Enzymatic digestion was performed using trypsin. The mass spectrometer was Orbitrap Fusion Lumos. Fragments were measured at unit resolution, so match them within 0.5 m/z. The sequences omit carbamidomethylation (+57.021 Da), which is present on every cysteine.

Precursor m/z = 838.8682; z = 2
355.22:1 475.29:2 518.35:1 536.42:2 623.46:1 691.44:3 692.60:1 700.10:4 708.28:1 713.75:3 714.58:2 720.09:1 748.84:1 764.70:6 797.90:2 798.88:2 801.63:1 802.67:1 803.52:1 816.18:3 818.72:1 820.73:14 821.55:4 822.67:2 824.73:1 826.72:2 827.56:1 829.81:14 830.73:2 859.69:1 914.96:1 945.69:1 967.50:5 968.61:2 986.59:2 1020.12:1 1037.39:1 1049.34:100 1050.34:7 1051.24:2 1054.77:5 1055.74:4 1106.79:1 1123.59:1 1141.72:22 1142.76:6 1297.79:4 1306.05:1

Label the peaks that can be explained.
y4 (475.29); y6 (691.44); y7 (820.73); y8 (967.50); y9 (1054.77); y10 (1141.72); y12 (1297.79); b5 (536.42); prec-H2O 2+ (829.81); y7 iso1 (821.55); y10 iso1 (1142.76)

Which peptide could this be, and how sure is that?
* YSEGVSSFESEAQEK (prob. 99%)

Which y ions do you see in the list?
y4, y6, y7, y8, y9, y10 and y12.

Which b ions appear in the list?
b5.

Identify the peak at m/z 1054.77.
m/z 1054.77 is assigned as y9, that is, the last 9 residues (SFESEAQEK), charge 1+.

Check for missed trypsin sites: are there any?
No missed sites.